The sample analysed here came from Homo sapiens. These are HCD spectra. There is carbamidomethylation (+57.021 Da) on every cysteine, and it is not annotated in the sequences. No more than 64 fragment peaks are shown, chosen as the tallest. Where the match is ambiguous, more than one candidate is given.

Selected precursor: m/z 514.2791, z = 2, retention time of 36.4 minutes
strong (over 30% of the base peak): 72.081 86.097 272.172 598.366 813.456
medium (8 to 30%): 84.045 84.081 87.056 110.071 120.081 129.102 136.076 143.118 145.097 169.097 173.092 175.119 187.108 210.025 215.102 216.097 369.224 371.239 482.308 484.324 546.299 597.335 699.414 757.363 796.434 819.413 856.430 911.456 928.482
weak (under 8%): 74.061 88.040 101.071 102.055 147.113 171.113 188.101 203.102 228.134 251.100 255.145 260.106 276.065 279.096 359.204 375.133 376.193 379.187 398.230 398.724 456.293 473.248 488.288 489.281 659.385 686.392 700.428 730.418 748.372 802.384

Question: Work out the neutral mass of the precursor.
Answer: By the relation M = (m/z − 1.00728) × 2, M is 1026.544 Da.

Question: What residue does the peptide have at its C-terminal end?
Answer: The residue is arginine (R).

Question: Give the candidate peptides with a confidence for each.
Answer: VDNTNLVPR 99%

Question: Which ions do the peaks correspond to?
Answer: imm V (72.081); y2 (272.172); imm L/I (86.097); y5 (598.366); y7 (813.456); y3 (371.239); y1 (175.119); y8 (928.482); y6 (699.414); b2 (215.102); y4 (484.324); a2 (187.108); imm N (87.056); y8-NH3 (911.456); y7-NH3 (796.434); int(NT) (216.097); y2-NH3 (255.145); int(NL) (228.134); imm D (88.040); y7-H2O^2 (398.230); imm T (74.061); int(NT-CO) (188.101)

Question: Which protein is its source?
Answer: Beta-hexosaminidase subunit alpha (HEXA, P06865), residues 464 to 472.

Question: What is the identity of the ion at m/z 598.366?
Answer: m/z 598.366 is y5: the last 5 residues (NLVPR), charge 1+.

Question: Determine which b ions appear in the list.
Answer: b2.